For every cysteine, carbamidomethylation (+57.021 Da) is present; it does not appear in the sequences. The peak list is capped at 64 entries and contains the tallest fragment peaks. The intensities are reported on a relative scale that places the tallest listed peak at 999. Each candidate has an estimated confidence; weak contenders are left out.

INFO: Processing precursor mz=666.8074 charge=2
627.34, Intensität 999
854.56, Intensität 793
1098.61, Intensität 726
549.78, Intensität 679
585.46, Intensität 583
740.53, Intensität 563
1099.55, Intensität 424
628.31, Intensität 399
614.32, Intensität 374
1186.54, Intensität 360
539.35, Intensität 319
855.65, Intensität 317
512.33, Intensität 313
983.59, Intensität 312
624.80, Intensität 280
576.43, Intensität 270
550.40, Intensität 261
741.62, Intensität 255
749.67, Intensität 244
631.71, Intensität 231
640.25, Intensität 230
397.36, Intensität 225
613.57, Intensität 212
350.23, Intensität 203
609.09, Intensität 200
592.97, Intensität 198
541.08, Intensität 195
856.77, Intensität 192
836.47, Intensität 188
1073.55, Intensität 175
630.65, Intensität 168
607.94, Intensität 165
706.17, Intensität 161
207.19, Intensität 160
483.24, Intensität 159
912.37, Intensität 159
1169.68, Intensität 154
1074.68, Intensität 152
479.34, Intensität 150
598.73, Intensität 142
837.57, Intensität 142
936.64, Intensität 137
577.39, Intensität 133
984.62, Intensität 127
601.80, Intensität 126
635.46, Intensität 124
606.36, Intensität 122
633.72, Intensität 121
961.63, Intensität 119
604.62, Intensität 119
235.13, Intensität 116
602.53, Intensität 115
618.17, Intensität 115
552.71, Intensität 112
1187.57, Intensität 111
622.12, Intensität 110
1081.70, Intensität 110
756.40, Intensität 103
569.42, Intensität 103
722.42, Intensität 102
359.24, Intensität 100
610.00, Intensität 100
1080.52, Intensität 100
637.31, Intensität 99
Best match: YADENLDDHIK
Assignment confidence: near certain
Competing matches: n/a
Monoisotopic mass: 1331.5994 Da; Mass error: +0.7 ppm; Matched intensity: 54%; Backbone bonds with an ion: 10 of 10; Precursor neutral mass: 1331.600 Da; Order taken from the database: none
Identified fragments: a2 (207.19) | b2 (235.13) | b3 (350.23) | y3 (397.36) | b4 (479.34) | y4 (512.33) | y9^2+ (549.78) | y10^2+ (585.46) | y5 (627.34) | y5 isotope (628.31) | y6 (740.53) | y6 isotope (741.62) | y7 (854.56) | y7 isotope (855.65) | y8 (983.59) | y8 isotope (984.62) | b9 (1073.55) | y9 (1098.61) | y9 isotope (1099.55) | y10 (1169.68) | b10 (1186.54) | b10 isotope (1187.57)

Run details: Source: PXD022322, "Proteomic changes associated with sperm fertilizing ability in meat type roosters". The sample derives from Gallus gallus. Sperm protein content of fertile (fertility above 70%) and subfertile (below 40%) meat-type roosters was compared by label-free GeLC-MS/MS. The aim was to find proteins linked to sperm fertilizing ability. Recorded for this sample: material: spermatozoa. Digestion was done with trypsin. The instrument in this experiment was LTQ Orbitrap Velos. Low-resolution MS/MS; allow 0.5 m/z on fragment masses.